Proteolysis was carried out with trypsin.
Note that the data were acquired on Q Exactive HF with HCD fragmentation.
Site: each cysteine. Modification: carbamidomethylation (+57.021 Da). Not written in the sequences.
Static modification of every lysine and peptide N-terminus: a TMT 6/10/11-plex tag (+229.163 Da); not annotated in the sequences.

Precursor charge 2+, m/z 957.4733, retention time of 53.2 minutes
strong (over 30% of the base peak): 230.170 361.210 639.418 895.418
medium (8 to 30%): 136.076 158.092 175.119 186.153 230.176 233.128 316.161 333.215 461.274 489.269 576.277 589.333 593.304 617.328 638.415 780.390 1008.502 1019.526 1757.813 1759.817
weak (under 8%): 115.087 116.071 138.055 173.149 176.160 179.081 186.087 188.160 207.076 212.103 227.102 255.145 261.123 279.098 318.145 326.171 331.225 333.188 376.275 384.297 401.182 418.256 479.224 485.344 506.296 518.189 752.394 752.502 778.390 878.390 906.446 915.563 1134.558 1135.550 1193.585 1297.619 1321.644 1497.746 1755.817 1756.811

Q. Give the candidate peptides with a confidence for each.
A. MQQYDLQGQPYGTR
Probability correct: 99%
Competing matches: none

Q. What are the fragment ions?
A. 230.170 = tag ion, 895.418 = b5, 361.210 = b1, 1019.526 = y9, 489.269 = b2, 333.215 = a1, 593.304 = y5, 175.119 = y1, 233.128 = internal PY-CO, 617.328 = b3, 576.277 = y5-NH3, 136.076 = immonium Y, 589.333 = a3, 158.092 = y1-NH3, 780.390 = b4, 1008.502 = b6, 316.161 = y3-NH3, 461.274 = a2, 778.390 = y7, 261.123 = internal PY, 318.145 = internal PYG, 479.224 = y4-NH3, 1193.585 = b8, 1297.619 = y11, 752.394 = a4, 186.087 = internal QG, 878.390 = b5-NH3, 1321.644 = b9, 906.446 = y8, 279.098 = internal YD, 333.188 = y3, 1134.558 = y10

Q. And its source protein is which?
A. BOS complex subunit NCLN (NCLN, Q969V3), residues 51 to 64.